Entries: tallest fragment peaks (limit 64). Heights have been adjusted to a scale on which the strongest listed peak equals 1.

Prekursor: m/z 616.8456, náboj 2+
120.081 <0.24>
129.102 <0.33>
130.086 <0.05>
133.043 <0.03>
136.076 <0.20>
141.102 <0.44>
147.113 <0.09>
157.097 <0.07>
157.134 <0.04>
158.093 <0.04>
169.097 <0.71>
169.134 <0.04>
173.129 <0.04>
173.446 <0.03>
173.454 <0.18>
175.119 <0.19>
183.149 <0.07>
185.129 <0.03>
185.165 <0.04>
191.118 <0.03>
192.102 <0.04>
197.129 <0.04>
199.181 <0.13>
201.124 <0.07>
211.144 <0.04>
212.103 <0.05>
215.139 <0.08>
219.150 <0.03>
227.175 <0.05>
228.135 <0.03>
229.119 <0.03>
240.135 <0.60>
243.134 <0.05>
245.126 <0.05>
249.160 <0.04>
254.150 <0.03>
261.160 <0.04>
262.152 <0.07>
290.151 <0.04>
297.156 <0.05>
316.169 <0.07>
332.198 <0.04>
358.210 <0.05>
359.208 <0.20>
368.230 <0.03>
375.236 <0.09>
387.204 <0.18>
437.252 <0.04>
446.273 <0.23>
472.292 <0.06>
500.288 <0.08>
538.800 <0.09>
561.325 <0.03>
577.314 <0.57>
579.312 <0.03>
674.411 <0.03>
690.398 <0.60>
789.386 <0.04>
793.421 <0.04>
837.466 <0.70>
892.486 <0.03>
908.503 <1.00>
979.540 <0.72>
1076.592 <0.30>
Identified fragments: 120.081 -> Imm-F; 129.102 -> a2; 141.102 -> internal PA-CO; 157.097 -> b2; 157.134 -> internal AL-CO; 158.093 -> y1-NH3; 169.097 -> internal PA; 169.134 -> internal VP-CO; 173.129 -> internal LS-CO; 175.119 -> y1; 185.129 -> internal AL; 197.129 -> internal VP; 201.124 -> internal LS; 240.135 -> internal PAA; 245.126 -> y2-NH3; 254.150 -> b3; 261.160 -> internal FL; 262.152 -> y2; 290.151 -> internal AAF; 316.169 -> internal LMA; 332.198 -> internal AFL; 358.210 -> y3-NH3; 375.236 -> y3; 387.204 -> internal PAAF; 446.273 -> y4; 500.288 -> internal PAAFL; 538.800 -> y10++; 577.314 -> y5; 690.398 -> y6; 837.466 -> y7; 908.503 -> y8; 979.540 -> y9; 1076.592 -> y10
Sequences that fit:
1. GVPAAFLMALSR | very strong
Modifications: none
Formula: C56H93N15O14S
Theoretical neutral mass: 1231.6747 Da
Explained intensity: 81%
Backbone bonds with an ion: 10 of 11
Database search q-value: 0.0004
From protein: Stage II sporulation protein E (rsbU, D5RCK9)
Order not shown by the fragments: G1-V2

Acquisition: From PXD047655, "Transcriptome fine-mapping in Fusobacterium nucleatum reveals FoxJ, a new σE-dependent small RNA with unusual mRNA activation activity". Source species: Fusobacterium nucleatum subsp. nucleatum ATCC 23726. Conditions of this sample: strain: ATCC 23726; material: cells; genome: NZ_CP028109.1. The digesting enzyme was trypsin. The measurements used Orbitrap Fusion as the mass spectrometer and HCD for fragmentation.